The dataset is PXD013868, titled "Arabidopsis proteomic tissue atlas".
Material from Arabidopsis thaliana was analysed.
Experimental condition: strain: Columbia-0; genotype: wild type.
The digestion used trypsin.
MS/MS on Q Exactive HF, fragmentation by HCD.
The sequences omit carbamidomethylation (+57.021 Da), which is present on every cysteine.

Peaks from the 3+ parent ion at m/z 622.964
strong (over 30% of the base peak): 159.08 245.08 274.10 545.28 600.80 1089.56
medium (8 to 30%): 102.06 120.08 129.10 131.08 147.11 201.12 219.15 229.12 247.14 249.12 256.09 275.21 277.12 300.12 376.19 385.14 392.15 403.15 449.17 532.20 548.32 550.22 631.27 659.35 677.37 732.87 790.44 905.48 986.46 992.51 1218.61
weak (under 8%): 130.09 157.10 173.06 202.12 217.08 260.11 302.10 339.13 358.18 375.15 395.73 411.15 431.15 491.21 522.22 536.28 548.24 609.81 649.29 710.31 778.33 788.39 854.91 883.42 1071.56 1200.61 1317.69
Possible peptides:
1) TGDEFVEPSDLECLKK [99%]
Mods: only the fixed ones
Matched intensity: 95%
Order not fixed by the main ion series: C13-L14
Fragment matches: 1089.56 = y9 | 545.28 = y9^2 | 159.08 = b2 | 274.10 = b3 | 600.80 = y10-H2O^2 | 245.08 = int(DE) | 131.08 = a2 | 247.14 = int(FV) | 403.15 = b4 | 392.15 = int(DEF) | 219.15 = int(FV-CO) | 1218.61 = y10 | 120.08 = F immonium | 992.51 = y8 | 129.10 = y1-H2O | 550.22 = b5 | 102.06 = E immonium | 376.19 = int(EFV) | 201.12 = int(VE-CO) | 790.44 = y6 | 147.11 = y1 | 548.32 = y4 | 677.37 = y5 | 229.12 = int(VE) | 659.35 = y11^2 | 385.14 = b4-H2O | 277.12 = int(EF) | 732.87 = y12^2 | 905.48 = y7 | 275.21 = y2 | 532.20 = b5-H2O | 300.12 = int(PSD) | 249.12 = int(EF-CO) | 449.17 = int(GDEF) | 256.09 = b3-H2O | 631.27 = b6-H2O | 522.22 = a5 | 130.09 = y1-NH3 | 649.29 = b6 | 173.06 = int(GD) | 358.18 = int(EFV-H2O) | 491.21 = int(DEFV) | 375.15 = a4 | 217.08 = int(DE-CO) | 1200.61 = y10-H2O | 302.10 = int(GDE) | 395.73 = y6^2 | 609.81 = y10^2 | 536.28 = y9-H2O^2 | 1317.69 = y11 | 854.91 = y14^2 | 1071.56 = y9-H2O | 788.39 = y13-H2O^2 | 778.33 = b7 | 883.42 = y15^2